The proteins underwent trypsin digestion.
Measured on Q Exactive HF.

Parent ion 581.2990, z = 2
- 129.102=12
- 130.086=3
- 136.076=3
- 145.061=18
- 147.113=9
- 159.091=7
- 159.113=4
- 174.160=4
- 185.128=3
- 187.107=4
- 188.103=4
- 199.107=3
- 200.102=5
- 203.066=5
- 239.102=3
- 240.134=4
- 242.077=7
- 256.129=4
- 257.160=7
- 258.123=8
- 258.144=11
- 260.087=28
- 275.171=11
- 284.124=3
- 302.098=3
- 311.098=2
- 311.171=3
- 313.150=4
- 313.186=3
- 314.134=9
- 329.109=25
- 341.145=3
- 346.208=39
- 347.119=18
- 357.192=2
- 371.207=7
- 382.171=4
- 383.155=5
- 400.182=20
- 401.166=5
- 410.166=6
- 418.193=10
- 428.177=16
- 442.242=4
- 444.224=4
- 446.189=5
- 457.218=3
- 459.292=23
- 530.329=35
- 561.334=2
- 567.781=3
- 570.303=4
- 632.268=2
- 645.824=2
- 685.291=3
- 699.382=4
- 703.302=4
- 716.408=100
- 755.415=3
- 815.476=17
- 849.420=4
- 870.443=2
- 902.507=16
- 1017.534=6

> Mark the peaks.
147.113 = y1 +K; 275.171 = y2 +Q; 346.208 = y3 +A; 459.292 = y4 +I; 530.329 = y5 +A; 716.408 = y6 +W; 815.476 = y7 +V; 902.507 = y8 +S; 1017.534 = y9 +D; 145.061 = b2 +SG; 260.087 = b3 +D; 347.119 = b4 +S; 446.189 = b5 +V; 632.268 = b6 +W; 703.302 = b7 +A; 129.102 = y1-18; 130.086 = y1-17; 257.160 = y2-18; 258.144 = y2-17; 699.382 = y6-17; 242.077 = b3-18; 329.109 = b4-18; 428.177 = b5-18; 685.291 = b7-18; 418.193 = a5; 159.113 = SV-28 internal; 185.128 = AI internal; 187.107 = SV internal; 200.102 = AQ internal; 203.066 = DS internal; 258.123 = WA internal; 313.186 = IAQ internal; 357.192 = VWA internal; 371.207 = WAI internal; 442.242 = WAIA internal; 444.224 = SVWA internal; 159.091 = immonium W

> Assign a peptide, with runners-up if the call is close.
#1 SGDSVWAIAQK (confident)

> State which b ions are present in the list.
b2, b3, b4, b5, b6 and b7.

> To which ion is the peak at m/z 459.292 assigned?
The ion at m/z 459.292 is y4, corresponding to the last 4 residues (IAQK), charge 1+.

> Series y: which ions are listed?
y1, y2, y3, y4, y5, y6, y7, y8 and y9.